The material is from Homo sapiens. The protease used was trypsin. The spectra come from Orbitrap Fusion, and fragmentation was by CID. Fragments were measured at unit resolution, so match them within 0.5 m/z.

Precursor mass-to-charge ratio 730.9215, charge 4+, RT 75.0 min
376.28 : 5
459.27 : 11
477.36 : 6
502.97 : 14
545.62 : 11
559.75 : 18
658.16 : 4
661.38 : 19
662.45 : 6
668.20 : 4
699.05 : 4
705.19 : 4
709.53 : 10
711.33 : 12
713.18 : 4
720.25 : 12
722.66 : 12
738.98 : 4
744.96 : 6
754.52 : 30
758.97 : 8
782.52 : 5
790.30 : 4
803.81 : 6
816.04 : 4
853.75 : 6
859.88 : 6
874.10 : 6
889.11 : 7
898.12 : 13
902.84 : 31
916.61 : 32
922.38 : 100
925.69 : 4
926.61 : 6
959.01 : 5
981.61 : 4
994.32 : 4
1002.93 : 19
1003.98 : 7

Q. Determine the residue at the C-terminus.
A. That is lysine (K).

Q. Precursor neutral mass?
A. First m/z − 1.00728, then × 4: 2919.657 Da.

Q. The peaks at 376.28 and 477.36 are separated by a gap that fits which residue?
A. The step is 101.08; threonine (T) has residue mass 101.05 and matches it.

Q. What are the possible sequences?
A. {"[TMT6plex]-NSSEK[TMT6plex]LPTELSK[TMT6plex]EEPSTK[TMT6plex]": "confident"}

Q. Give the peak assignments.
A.
- y12 2+, 902.84
- b14 3+, 754.52
- y4, 661.38
- b6 2+, 559.75
- b5 2+, 502.97
- b13 3+, 711.33
- b9 2+, 722.66
- y2-H2O, 459.27
- y14 3+, 758.97
- y2, 477.36
- y4 isotope, 662.45
- y1, 376.28
- y13 2+, 959.01
- y9 2+, 738.98

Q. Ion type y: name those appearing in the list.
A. y1, y2, y4, y9, y12, y13 and y14.

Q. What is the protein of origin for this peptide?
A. Coilin (COIL, P38432), residues 270 to 287.

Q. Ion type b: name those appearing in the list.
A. b5, b6, b9, b13 and b14.

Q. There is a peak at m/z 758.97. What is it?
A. Identity of m/z 758.97: y14 3+ - the last 14 residues (KLPTELSKEEPSTK), charge 3+.